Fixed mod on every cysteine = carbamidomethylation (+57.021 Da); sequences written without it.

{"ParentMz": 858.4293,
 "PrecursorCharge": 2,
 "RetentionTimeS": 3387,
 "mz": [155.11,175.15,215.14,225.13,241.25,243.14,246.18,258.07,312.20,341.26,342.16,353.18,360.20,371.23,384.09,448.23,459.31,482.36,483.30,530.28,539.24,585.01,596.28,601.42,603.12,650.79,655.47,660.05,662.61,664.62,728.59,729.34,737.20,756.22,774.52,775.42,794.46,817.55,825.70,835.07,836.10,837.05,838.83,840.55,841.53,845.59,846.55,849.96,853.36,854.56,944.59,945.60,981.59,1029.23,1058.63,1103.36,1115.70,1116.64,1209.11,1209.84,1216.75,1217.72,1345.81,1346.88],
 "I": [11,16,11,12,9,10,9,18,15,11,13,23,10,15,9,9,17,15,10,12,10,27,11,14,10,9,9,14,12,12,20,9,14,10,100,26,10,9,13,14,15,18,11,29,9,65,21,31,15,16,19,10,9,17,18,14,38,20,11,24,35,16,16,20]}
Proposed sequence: ELQETGNVAPFAFHR
How sure: 99%
Modifications: none
Elemental formula: C77H114N22O23
Matched intensity: 51%
Backbone bonds with an ion: 12 of 14
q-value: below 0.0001
Taxon: Toxoplasma gondii
Stretches of unproven order: E1-L2, P10-F11
Labelled peaks: y6 at 774.52 | y7 at 845.59 | y10 at 1115.70 | y11 at 1216.75 | y6 M+1 at 775.42 | b3-H2O at 353.18 | y7 M+1 at 846.55 | y10 M+1 at 1116.64 | y8 at 944.59 | y9 at 1058.63 | y3 at 459.31 | y11 M+1 at 1217.72 | b8-NH3 at 854.56 | y1 at 175.15 | y12 at 1345.81 | y2 at 312.20 | b4-H2O at 482.36 | b3 at 371.23 | b5 at 601.42 | b2-H2O at 225.13 | y4 at 530.28 | a2 at 215.14 | y8 M+1 at 945.60 | b2 at 243.14

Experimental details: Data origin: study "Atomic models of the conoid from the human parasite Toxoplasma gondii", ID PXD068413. Sampled organism(s): Toxoplasma gondii. Proteins were cut into peptides with trypsin. The instrument used was Orbitrap Eclipse. Fragment m/z values are accurate only to about 0.5.